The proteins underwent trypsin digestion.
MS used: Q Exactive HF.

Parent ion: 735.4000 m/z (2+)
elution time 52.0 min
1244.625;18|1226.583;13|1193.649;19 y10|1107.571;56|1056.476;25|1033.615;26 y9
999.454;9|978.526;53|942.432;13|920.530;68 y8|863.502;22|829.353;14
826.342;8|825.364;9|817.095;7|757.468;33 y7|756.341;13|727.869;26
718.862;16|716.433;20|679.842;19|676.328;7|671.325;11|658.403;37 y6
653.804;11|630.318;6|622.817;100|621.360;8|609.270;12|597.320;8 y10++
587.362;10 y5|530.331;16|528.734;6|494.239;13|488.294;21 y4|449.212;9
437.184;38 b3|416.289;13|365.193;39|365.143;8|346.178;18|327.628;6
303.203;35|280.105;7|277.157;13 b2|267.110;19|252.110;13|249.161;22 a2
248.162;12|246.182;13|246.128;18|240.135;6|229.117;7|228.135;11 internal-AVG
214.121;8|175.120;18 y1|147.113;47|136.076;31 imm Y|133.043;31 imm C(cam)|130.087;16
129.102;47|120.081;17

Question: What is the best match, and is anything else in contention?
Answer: LYC(cam)IYVAVGQKR
Match probability: 99%

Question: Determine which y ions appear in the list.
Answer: y1, y4, y5, y6, y7, y8, y9 and y10.